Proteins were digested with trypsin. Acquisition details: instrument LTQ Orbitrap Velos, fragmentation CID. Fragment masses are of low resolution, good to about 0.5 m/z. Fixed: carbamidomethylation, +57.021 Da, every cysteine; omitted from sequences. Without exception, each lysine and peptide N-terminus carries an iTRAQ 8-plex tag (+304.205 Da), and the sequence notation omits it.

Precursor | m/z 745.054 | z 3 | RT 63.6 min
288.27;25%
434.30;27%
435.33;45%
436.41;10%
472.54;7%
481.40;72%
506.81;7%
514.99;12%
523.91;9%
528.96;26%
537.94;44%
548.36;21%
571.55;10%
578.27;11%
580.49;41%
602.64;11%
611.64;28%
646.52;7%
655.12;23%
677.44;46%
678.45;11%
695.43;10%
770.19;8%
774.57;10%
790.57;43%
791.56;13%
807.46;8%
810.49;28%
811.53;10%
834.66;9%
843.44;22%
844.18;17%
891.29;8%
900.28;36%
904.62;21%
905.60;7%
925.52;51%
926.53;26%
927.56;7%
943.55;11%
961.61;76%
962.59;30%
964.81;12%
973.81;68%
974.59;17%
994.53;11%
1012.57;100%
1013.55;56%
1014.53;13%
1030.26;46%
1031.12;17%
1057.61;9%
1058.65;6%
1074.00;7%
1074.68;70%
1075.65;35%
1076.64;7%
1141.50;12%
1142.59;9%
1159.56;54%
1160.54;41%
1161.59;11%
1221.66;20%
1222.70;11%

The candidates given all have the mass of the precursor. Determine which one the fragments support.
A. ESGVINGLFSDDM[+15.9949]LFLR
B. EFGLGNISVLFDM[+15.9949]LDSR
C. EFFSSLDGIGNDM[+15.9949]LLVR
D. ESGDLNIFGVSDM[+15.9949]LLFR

Answer: A
b and y ions matched: 19 for A, 5 for B, 3 for C and 7 for D.

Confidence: 99%
Explained peaks: 288.27 is y2; 434.30 is b1; 435.33 is y3; 436.41 is y3 isotope; 506.81 is y8++; 528.96 is b8-H2O++; 537.94 is b8++; 548.36 is y4; 578.27 is b3; 580.49 is y9++; 602.64 is b9-H2O++; 611.64 is b9++; 655.12 is b10++; 677.44 is b4; 695.43 is y5; 790.57 is b5; 791.56 is b5 isotope; 810.49 is y6; 811.53 is y6 isotope; 834.66 is b13-H2O++; 843.44 is b13++; 900.28 is b14++ or y16++; 904.62 is b6; 905.60 is b6 isotope; 925.52 is y7; 926.53 is y7 isotope; 943.55 is b7-H2O; 961.61 is b7; 962.59 is b7 isotope; 973.81 is b15++; 994.53 is y8-H2O; 1012.57 is y8; 1013.55 is y8 isotope; 1030.26 is b16++; 1057.61 is b8-NH3; 1058.65 is b8-NH3 isotope; 1074.68 is b8; 1075.65 is b8 isotope; 1159.56 is y9; 1160.54 is y9 isotope; 1221.66 is b9; 1222.70 is b9 isotope